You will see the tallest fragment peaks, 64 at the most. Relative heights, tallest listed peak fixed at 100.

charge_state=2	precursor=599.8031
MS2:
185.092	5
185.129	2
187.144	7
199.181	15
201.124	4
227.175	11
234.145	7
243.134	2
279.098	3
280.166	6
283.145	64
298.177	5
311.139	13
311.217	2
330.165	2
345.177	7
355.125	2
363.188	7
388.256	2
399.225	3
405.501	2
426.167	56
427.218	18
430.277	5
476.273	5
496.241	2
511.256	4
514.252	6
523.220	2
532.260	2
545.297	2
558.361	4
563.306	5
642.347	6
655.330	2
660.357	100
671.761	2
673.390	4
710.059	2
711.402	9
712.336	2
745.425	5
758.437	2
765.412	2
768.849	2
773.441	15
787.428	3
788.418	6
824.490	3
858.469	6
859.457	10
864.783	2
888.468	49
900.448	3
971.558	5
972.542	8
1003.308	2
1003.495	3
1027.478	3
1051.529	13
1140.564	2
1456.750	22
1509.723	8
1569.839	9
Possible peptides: {"FYDIPSLESK": "99%"}
Chemical formula: C56H83N11O18
Calculated mass: 1197.5918 Da
Backbone bonds with an ion: 8 of 9
Protein's organism: Saccharomyces cerevisiae
Specificity: one end was not made by the enzyme
Fragment matches:
| m/z | ion |
|---|---|
| 185.092 | PS internal |
| 201.124 | SL internal |
| 234.145 | y2 |
| 243.134 | LE internal |
| 279.098 | YD internal |
| 280.166 | IPS-H2O internal |
| 283.145 | a2 |
| 298.177 | IPS internal |
| 311.139 | b2 |
| 330.165 | SLE internal |
| 345.177 | y3-H2O |
| 363.188 | y3 |
| 426.167 | b3 |
| 427.218 | PSLE internal |
| 476.273 | y4 |
| 514.252 | PSLES internal |
| 545.297 | y5-H2O |
| 563.306 | y5 |
| 642.347 | y6-H2O |
| 660.357 | y6 |
| 773.441 | y7 |
| 888.468 | y8 |
| 1051.529 | y9 |

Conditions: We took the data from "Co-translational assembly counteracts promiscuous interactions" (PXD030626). Sample origin: Saccharomyces cerevisiae. Sample conditions: material: affinity pull-down eluate. Digested with trypsin. Spectra were acquired on Orbitrap Fusion Lumos. Multiply charged fragments may be listed at their singly charged m/z, since the data were charge-deconvoluted.